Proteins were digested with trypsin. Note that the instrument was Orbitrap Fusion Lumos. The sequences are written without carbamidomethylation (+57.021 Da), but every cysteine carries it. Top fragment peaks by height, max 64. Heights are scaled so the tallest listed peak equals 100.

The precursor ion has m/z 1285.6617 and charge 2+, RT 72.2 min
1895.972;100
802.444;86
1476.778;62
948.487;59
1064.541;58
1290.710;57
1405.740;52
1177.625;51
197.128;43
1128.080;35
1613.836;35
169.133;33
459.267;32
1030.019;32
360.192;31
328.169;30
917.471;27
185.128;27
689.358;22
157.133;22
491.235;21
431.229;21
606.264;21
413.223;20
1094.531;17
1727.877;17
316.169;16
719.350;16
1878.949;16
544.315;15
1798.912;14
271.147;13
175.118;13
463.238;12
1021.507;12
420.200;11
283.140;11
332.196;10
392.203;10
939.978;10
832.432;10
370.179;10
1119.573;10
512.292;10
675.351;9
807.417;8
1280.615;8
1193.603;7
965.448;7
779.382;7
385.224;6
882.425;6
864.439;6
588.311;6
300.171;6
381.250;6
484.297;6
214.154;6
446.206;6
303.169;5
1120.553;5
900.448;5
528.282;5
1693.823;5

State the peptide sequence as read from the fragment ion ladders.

Neutral precursor mass: 2569.309 Da, from m/z 1285.6617 at charge 2+.

Start at 19.018 (water plus a proton) and follow the y series from the C-terminus:
y1 175.118: +156.100 = R
y? 459.267: +284.149 = maybe Q + R; order not shown
y? 588.311: +129.044 = E
y? 689.358: +101.047 = T
y? 802.444: +113.086 = L/I
y? 917.471: +115.027 = D
y? 1064.541: +147.070 = F
y? 1177.625: +113.084 = L/I
y? 1290.710: +113.085 = L/I
y? 1405.740: +115.030 = D
y? 1476.778: +71.038 = A
y? 1613.836: +137.058 = H
y? 1727.877: +114.041 = N
y? 1798.912: +71.035 = A
y? 1895.972: +97.060 = P
From the final y ion to the whole peptide (MH+): 674.34 = residues not identified by this step

The b series goes from the N-terminus, and its starting value is a proton (1.007):
b2 185.128: +184.121 = maybe A + L/I; order not shown
b3 316.169: +131.041 = M
b4 413.223: +97.054 = P
b5 512.292: +99.069 = V
b6 675.351: +163.059 = Y
b? 1280.615: +605.264 = residues not identified by this step

The steps fix (184.121 Da)MPVYPANHADLLFDLTE(284.149 Da)R, where a mass stands for residues that they leave open. I and L are not distinguished.

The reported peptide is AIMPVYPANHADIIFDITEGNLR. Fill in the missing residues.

AI accounts for the 184.121 gap (calc. 184.121).
GNL accounts for the 284.149 gap (calc. 284.148).
Calculated mass 2569.300 Da; observed 2569.309 Da.

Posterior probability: 99%
Peak assignments:
* 157.133 = a2
* 169.133 = int(PV-CO)
* 175.118 = y1
* 185.128 = b2
* 197.128 = int(PV)
* 283.140 = int(PAN)
* 316.169 = b3
* 328.169 = int(MPV)
* 360.192 = int(PVY)
* 385.224 = y3-NH3
* 413.223 = b4
* 420.200 = int(PANH)
* 431.229 = int(VYPA)
* 446.206 = int(YPAN)
* 459.267 = y4
* 484.297 = a5
* 491.235 = int(MPVY)
* 512.292 = b5
* 528.282 = int(PVYPA)
* 588.311 = y5
* 606.264 = int(PANHAD)
* 675.351 = b6
* 689.358 = y6
* 802.444 = y7
* 807.417 = y14 2+
* 864.439 = y15 2+
* 900.448 = y8-NH3
* 917.471 = y8
* 939.978 = y17-NH3 2+
* 948.487 = y17 2+
* 1021.507 = y18-NH3 2+
* 1030.019 = y18 2+
* 1064.541 = y9
* 1119.573 = y20-NH3 2+
* 1128.080 = y20 2+
* 1177.625 = y10
* 1193.603 = y21 2+
* 1280.615 = b12
* 1290.710 = y11
* 1405.740 = y12
* 1476.778 = y13
* 1613.836 = y14
* 1727.877 = y15
* 1798.912 = y16
* 1878.949 = y17-NH3
* 1895.972 = y17